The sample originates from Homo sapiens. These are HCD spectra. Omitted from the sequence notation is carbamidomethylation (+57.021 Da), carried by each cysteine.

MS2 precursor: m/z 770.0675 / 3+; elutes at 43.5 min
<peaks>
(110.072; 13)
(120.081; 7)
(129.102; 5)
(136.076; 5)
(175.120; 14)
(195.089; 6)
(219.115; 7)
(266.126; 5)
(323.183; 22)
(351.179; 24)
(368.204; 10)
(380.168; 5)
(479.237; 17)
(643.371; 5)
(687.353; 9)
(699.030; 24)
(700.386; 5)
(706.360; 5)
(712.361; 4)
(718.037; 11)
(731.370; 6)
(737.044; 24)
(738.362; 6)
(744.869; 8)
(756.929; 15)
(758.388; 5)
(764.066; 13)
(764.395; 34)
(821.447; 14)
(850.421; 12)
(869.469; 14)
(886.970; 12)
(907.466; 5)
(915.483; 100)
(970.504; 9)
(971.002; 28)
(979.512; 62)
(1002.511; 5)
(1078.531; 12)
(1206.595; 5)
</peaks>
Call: VGGHQGMELFVQRPEFHALR (0.90)
Elemental formula: C103H158N32O27S
Assignments: [(915.483, "y15++"), (979.512, "y16++"), (764.395, "p-NH3+++"), (971.002, "y16-NH3++"), (737.044, "y19+++"), (699.030, "y17+++"), (351.179, "b4"), (323.183, "a4"), (479.237, "b5"), (756.929, "y12++"), (821.447, "y13++"), (869.469, "y7"), (175.120, "y1"), (110.072, "Imm-H"), (764.066, "p-H2O+++"), (886.970, "y14++"), (718.037, "y18+++"), (970.504, "y16-H2O++"), (120.081, "Imm-F"), (195.089, "int(GH)"), (700.386, "y11++"), (380.168, "int(GGHQ)"), (266.126, "int(HQ)"), (643.371, "y5"), (129.102, "a2")]